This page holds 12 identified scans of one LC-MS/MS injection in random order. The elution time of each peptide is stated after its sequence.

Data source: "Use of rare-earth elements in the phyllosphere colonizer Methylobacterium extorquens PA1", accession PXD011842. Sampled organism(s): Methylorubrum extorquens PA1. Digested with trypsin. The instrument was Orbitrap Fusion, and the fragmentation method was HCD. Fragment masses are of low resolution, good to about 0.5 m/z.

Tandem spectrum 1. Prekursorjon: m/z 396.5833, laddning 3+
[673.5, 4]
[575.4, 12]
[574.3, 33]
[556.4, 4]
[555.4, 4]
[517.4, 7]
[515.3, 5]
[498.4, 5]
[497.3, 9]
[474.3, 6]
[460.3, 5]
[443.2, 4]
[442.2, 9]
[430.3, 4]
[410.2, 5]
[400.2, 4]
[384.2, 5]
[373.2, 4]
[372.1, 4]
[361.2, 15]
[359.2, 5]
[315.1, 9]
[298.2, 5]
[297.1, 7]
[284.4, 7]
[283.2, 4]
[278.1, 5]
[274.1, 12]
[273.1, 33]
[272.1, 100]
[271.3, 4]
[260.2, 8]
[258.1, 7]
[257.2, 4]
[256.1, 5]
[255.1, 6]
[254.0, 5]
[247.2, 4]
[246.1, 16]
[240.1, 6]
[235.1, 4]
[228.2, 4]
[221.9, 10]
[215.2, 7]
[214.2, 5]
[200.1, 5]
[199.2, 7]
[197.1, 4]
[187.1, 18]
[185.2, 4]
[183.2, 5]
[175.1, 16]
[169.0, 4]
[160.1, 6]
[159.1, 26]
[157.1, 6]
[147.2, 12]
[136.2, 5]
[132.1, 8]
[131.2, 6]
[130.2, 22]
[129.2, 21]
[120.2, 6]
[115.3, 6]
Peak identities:
ion	m/z
y1-H2O	129.2
y1-NH3	130.2
y1	147.2
y2	260.2
b3-H2O	283.2
y3	361.2
y4	460.3
b5-H2O	497.3
b5	515.3
y5	517.4
y6	574.3
y6 isotope	575.4
Potential peptides: {"AKTLTVGGVTLK": "confident, 99%"}
Retention time: 38.3 min

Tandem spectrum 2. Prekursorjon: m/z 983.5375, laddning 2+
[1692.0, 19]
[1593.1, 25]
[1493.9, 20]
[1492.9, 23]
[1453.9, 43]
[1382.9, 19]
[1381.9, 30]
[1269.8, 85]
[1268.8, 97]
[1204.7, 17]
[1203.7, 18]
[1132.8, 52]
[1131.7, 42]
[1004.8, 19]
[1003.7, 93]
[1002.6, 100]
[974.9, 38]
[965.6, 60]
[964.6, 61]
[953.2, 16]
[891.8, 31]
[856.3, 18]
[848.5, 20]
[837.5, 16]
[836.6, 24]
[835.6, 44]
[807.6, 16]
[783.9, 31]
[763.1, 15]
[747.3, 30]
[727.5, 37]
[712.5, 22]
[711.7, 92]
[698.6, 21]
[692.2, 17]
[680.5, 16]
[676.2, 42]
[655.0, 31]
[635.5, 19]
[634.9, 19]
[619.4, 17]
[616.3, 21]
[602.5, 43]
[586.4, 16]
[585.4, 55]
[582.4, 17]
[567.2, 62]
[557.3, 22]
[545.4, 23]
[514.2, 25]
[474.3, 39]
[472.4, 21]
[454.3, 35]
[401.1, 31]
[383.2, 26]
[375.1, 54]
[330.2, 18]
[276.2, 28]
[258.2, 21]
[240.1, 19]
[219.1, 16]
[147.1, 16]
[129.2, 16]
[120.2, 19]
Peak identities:
ion	m/z
immonium F	120.2
y1-H2O	129.2
y1	147.1
y2-H2O	258.2
y2	276.2
y3	375.1
b4-H2O	383.2
b4	401.1
y4	474.3
b5	514.2
y5	545.4
a6 or y11-H2O²⁺	557.3
b11²⁺ or b6-H2O	567.2
b6	585.4
b6 isotope	586.4
b12²⁺	602.5
y6	616.3
y12²⁺	634.9
b13²⁺	676.2
b7-H2O	680.5
b7	698.6
b14²⁺	711.7
y15²⁺	783.9
a8	807.6
b8	835.6
b8 isotope	836.6
y17²⁺	891.8
b9	964.6
precursor-H2O²⁺	974.9
y10	1002.6
y11	1131.7
b11	1132.8
b12	1203.7
y12	1268.8
y12 isotope	1269.8
y13	1381.9
y13 isotope	1382.9
b15	1492.9
b15 isotope	1493.9
Potential peptides: {"ALSELAIHEPAAFAAVVEK": "confident, 99%"}
Retention time: 72.6 min

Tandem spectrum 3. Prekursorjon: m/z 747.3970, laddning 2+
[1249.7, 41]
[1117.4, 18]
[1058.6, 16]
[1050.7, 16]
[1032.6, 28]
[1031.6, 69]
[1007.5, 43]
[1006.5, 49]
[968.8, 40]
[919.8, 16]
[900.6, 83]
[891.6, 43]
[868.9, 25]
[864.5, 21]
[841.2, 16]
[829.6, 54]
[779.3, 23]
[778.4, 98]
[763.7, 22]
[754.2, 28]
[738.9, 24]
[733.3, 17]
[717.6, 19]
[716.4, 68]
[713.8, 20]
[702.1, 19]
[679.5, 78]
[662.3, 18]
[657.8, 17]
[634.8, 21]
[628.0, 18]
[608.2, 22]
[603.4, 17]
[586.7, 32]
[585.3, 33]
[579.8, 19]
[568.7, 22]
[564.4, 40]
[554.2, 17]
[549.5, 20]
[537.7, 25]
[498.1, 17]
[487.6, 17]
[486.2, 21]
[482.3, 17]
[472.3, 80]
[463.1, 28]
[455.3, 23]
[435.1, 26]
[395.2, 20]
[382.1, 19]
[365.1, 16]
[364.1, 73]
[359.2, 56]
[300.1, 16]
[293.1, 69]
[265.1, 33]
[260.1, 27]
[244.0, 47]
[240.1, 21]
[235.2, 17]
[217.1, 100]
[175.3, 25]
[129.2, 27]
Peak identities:
ion	m/z
y1	175.3
a2	265.1
b2	293.1
y6²⁺	359.2
b3	364.1
b3 isotope	365.1
y4-NH3	455.3
b4	463.1
y4	472.3
y5	585.3
y6	716.4
y6 isotope	717.6
b7	778.4
b7 isotope	779.3
y7	829.6
y8	900.6
y9	1031.6
y9 isotope	1032.6
Potential peptides: {"YEAVMAIMLPSLR": "confident, 99%"}
Retention time: 92.2 min

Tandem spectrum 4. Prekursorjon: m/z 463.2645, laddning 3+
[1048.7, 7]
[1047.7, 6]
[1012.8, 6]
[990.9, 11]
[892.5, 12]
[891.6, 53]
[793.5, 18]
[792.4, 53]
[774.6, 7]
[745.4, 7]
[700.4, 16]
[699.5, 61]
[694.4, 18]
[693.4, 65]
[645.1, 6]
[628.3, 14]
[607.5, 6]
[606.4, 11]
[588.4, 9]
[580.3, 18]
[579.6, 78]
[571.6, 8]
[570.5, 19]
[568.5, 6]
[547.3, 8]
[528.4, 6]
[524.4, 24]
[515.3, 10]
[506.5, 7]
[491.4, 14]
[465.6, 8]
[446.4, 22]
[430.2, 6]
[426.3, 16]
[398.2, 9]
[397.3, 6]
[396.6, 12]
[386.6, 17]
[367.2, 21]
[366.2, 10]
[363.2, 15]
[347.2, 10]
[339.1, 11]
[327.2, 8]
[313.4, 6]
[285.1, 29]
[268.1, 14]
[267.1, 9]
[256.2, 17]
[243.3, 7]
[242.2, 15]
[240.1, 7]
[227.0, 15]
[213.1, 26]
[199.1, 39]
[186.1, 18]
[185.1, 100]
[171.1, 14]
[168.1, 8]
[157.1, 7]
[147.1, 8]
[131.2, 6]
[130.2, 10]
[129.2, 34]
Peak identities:
ion	m/z
y1-H2O	129.2
y1	147.1
a2	185.1
b2	213.1
a3	313.4
y6²⁺	347.2
y3	363.2
y7²⁺	396.6
b4	398.2
y8²⁺	446.4
y4	491.4
y10-H2O²⁺	515.3
y10²⁺	524.4
y11-H2O²⁺	579.6
y11²⁺ or y5-H2O	588.4
y5	606.4
y12²⁺	645.1
y6	693.4
y6 isotope	694.4
y7	792.4
y7 isotope	793.5
y8	891.6
y8 isotope	892.5
y10	1047.7
Potential peptides: {"VLQGVVVSDKTDK": "confident, 99%"}
Retention time: 28.0 min

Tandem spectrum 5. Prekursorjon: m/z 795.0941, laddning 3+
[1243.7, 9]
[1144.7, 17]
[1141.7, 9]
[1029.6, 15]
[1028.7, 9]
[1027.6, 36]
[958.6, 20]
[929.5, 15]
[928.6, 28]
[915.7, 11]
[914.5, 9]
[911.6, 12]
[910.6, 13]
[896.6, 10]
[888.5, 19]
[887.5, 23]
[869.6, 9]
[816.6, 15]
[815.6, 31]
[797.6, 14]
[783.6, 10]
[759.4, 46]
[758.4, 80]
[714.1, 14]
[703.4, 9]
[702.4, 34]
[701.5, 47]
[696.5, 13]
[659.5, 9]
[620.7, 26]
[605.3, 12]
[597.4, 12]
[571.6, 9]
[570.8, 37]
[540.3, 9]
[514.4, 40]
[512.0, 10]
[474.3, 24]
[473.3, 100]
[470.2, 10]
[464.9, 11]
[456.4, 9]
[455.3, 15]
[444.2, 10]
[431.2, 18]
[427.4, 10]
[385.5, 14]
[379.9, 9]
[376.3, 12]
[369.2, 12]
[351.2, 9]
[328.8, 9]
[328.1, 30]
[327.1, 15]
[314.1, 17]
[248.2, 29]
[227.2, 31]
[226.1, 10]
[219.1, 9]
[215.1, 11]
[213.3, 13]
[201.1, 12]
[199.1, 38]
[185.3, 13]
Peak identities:
ion	m/z
a2	199.1
b2	227.2
y2	248.2
b3	314.1
y6²⁺	351.2
y3	376.3
y7²⁺	379.9
y4-H2O	455.3
y4	473.3
y4 isotope	474.3
b10²⁺	514.4
b11²⁺	570.8
b12²⁺	620.7
b6	659.5
y6	701.5
y7	758.4
y7 isotope	759.4
b8-H2O	797.6
b8	815.6
b8 isotope	816.6
y8-H2O	869.6
y8	887.5
b9-H2O	910.6
b9	928.6
b9 isotope	929.5
y9	958.6
b10	1027.6
b10 isotope	1028.7
y10	1029.6
y11	1144.7
y12	1243.7
Potential peptides: {"ILSMVDGVIVLVDAAEGPMPQTK": "confident, 99%"}
Retention time: 107.2 min

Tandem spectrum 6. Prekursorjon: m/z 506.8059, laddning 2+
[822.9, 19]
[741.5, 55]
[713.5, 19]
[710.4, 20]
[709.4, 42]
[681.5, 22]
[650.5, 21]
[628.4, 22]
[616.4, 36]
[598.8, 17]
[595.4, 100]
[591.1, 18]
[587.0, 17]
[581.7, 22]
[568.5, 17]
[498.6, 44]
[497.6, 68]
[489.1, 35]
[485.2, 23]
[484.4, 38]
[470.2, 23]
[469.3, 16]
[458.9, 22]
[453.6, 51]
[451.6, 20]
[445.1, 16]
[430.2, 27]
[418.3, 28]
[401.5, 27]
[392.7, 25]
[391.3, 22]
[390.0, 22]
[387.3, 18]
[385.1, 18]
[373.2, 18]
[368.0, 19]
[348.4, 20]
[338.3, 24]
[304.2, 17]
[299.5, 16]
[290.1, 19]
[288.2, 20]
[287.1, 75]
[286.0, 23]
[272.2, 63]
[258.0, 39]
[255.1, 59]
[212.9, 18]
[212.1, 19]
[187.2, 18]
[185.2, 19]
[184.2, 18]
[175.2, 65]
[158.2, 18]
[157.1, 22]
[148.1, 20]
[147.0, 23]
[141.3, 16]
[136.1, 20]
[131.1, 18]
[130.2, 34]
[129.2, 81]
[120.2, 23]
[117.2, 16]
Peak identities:
ion	m/z
y1-H2O	157.1
y1	175.2
y2	272.2
b2-NH3	287.1
b2	304.2
b3	418.3
precursor-H2O²⁺	497.6
y5	595.4
b5	628.4
y6	709.4
y6 isotope	710.4
b6	741.5
Potential peptides: {"FRNPILPR": "confident, 99%"}
Retention time: 36.9 min

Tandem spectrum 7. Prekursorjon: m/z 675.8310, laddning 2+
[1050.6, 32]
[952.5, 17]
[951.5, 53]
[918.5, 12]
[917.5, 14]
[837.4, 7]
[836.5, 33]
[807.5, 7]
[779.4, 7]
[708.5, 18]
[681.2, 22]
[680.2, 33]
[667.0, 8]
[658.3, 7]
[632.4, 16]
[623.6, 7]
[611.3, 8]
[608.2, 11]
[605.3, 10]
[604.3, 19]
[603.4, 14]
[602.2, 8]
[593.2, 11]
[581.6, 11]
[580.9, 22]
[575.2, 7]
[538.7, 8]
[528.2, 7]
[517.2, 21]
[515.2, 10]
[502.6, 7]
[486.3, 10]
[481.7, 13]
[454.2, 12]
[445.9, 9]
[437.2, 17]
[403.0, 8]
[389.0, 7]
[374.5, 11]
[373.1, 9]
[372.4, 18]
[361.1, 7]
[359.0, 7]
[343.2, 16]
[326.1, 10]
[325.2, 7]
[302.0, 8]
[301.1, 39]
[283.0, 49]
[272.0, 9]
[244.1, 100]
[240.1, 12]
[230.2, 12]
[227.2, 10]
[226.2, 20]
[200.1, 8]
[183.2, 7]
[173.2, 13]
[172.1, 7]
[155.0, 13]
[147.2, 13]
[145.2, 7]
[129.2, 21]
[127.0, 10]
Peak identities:
ion	m/z
y1-H2O	129.2
a2	145.2
y1	147.2
b2-H2O	155.0
b2	173.2
y2-H2O	226.2
y2	244.1
b3-H2O	283.0
b3	301.1
y3	359.0
a4	372.4
b5	515.2
y5	517.2
precursor-H2O²⁺	667.0
y6	680.2
y7	779.4
y8	836.5
y8 isotope	837.4
y9	951.5
y9 isotope	952.5
y10	1050.6
Potential peptides: {"ATQVDGVYSADPK": "confident, 99%"}
Retention time: 32.0 min

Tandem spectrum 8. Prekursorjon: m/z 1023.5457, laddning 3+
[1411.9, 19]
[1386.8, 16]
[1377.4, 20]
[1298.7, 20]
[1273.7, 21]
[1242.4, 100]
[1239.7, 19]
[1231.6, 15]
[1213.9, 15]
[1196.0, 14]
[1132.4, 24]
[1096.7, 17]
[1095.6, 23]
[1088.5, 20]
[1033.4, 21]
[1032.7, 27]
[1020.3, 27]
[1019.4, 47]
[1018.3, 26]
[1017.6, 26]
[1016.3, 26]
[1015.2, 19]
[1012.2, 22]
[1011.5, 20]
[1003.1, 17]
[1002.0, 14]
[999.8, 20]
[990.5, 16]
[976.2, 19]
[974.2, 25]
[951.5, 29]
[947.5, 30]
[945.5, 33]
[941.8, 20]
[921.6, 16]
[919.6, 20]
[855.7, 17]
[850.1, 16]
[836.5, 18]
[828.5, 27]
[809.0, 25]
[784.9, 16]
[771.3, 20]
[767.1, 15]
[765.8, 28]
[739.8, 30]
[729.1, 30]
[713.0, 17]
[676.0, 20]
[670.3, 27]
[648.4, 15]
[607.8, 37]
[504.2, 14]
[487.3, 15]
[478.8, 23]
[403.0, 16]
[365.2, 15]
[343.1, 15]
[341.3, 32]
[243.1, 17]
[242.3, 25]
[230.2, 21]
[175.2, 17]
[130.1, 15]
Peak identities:
ion	m/z
y1	175.2
b2	230.2
y11²⁺	607.8
b13²⁺	729.1
y16²⁺	855.7
y26³⁺	947.5
y18²⁺	976.2
precursor-H2O³⁺	1017.6
y19²⁺	1032.7
b19²⁺	1033.4
y21²⁺	1132.4
y22²⁺	1213.9
b11	1231.6
y23²⁺	1242.4
y24²⁺	1298.7
y13	1386.8
Potential peptides: {"TQQDLGYAQLLKPLIGDPLKATDADIDR": "confident, 99%"}
Retention time: 89.1 min

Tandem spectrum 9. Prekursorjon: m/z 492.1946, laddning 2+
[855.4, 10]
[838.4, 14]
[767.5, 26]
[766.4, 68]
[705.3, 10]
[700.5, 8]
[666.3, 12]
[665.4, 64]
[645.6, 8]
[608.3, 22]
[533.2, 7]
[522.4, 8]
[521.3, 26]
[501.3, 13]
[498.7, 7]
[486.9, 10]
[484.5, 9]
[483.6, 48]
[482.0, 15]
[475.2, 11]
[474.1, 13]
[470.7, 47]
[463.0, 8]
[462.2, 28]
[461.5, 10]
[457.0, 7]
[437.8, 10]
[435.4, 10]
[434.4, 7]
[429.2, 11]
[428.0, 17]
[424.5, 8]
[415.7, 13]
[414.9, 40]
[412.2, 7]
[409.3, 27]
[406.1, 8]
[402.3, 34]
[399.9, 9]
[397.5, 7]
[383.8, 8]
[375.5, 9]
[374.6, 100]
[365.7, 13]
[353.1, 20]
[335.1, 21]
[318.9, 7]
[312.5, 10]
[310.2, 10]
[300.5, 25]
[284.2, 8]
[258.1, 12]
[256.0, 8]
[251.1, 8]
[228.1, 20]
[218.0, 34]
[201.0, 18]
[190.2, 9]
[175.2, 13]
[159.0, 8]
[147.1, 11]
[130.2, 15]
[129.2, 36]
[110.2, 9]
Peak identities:
ion	m/z
immonium W	159.0
y1	175.2
a2	190.2
b2	218.0
y2	335.1
y6²⁺	383.8
precursor-H2O²⁺	483.6
y3	521.3
y3 isotope	522.4
y4	608.3
y5	665.4
y5 isotope	666.3
y6	766.4
y6 isotope	767.5
Potential peptides: {"GC[Carbamidomethyl]TGSWC[Carbamidomethyl]R": "confident, 99%"}
Retention time: 17.3 min

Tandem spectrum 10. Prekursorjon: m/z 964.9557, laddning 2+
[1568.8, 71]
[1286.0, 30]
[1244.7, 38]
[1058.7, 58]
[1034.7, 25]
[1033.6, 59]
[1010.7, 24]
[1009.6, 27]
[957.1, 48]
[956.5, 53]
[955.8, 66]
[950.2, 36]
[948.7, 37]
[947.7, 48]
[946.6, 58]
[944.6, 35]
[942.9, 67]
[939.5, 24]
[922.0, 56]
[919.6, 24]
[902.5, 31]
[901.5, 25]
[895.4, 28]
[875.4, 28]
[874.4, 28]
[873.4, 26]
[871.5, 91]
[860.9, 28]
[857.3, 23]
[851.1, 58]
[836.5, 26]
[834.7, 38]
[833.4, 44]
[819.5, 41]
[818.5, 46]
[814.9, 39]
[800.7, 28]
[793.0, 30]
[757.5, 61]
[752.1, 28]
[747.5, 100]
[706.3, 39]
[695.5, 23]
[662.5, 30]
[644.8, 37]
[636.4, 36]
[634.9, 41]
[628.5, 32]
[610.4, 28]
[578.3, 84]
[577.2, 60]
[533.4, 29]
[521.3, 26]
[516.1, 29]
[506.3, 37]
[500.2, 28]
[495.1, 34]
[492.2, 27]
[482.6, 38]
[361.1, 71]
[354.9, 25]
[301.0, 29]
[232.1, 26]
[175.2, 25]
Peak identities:
ion	m/z
y1	175.2
y2	232.1
y3	361.1
y7	747.5
b9	871.5
y9-H2O	939.5
precursor-H2O²⁺	955.8
y10	1058.7
y12	1244.7
b16	1568.8
Potential peptides: {"AGQSANRADTPLAEADEGR": "confident, 99%"}
Retention time: 26.9 min

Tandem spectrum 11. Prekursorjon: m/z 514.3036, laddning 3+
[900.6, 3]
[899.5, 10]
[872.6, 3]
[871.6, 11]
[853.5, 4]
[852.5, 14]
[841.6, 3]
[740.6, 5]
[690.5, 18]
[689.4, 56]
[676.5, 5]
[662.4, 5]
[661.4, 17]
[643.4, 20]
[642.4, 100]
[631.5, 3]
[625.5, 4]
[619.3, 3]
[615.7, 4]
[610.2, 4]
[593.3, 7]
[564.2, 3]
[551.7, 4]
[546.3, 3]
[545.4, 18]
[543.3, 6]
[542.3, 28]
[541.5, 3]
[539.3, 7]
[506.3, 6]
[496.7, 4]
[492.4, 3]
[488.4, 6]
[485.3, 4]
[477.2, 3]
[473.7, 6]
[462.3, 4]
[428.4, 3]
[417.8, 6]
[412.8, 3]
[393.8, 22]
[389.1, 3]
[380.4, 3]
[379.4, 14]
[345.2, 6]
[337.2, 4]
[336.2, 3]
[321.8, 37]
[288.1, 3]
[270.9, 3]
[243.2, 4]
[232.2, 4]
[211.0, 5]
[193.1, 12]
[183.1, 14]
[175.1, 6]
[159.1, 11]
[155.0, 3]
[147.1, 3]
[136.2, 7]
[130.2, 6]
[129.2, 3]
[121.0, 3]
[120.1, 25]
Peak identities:
ion	m/z
immonium F	120.1
a1	129.2
y1	175.1
y6²⁺	321.8
b7²⁺	345.2
b8²⁺	393.8
b5	485.3
y4	488.4
b6	542.3
b6 isotope	543.3
y5	545.4
y5 isotope	546.3
y6	642.4
y6 isotope	643.4
a7	661.4
b7	689.4
b7 isotope	690.5
y8	852.5
y8 isotope	853.5
a9	871.6
b9	899.5
b9 isotope	900.6
Potential peptides: {"RAGTVGFPLPGVTLR": "confident, 99%"}
Retention time: 64.9 min

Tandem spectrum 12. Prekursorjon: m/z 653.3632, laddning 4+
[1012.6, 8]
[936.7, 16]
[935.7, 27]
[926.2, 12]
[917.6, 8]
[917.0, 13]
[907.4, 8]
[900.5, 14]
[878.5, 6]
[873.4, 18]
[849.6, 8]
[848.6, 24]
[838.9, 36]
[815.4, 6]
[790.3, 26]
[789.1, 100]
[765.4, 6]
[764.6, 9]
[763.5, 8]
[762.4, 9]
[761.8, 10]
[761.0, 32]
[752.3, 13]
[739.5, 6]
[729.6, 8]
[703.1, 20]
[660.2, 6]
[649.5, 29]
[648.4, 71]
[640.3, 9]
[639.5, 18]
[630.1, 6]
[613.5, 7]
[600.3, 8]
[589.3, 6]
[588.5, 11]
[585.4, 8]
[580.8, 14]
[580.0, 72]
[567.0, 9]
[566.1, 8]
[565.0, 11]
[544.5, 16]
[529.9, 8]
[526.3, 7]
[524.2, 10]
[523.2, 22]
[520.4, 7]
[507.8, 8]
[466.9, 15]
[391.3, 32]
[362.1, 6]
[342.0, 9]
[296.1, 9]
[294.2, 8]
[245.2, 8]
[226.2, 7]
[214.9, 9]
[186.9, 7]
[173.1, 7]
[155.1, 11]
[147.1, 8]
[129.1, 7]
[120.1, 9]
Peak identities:
ion	m/z
immonium F	120.1
y1-H2O	129.1
y1	147.1
b4²⁺	214.9
y2	294.2
b3-NH3 or y5²⁺	296.1
y3	391.3
b10²⁺	466.9
b11²⁺	523.2
b12²⁺	580.0
y6	648.4
y6 isotope	649.5
b14²⁺	703.1
b8	764.6
b16²⁺	789.1
b17²⁺	838.9
y8	848.6
y8 isotope	849.6
y9-H2O	917.6
y9	935.7
y9 isotope	936.7
Potential peptides: {"KAIDAAGHPALLFVDGVSSIGSLPFK": "confident, 99%"}
Retention time: 88.0 min